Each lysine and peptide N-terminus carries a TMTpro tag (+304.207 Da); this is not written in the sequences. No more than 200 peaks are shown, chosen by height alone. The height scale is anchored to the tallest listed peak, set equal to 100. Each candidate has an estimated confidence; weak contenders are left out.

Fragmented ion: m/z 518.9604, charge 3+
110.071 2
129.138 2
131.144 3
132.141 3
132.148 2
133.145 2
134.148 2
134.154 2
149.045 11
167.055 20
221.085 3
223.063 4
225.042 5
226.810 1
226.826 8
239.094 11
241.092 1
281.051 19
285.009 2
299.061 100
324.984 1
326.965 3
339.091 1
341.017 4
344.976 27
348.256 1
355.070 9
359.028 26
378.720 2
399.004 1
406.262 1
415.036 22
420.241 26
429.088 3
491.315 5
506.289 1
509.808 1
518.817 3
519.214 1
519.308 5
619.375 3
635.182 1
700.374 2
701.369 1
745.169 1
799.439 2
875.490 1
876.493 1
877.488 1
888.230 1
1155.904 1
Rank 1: GSGIHVVSNQPR (0.90)
Mods: only the fixed ones | Elemental formula: C60[13C]7H112N20[15N]2O20 | Precursor mass error: -0.3 ppm | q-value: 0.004 | Measured neutral mass: 1553.859 Da | Residues the ladder does not order: G1-G3, V7-R12
Assignments: Imm-H 110.071 | tag reporter 129.138 | tag reporter 131.144 | tag reporter 132.141 | tag reporter 132.148 | tag reporter 133.145 | tag reporter 134.148 | tag reporter 134.154 | b5(2+) 378.720 | b3 506.289 | b4 619.375 | y6 700.374 | y7 799.439

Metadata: Proteolytic enzyme: trypsin. Data acquired on Orbitrap Fusion Lumos.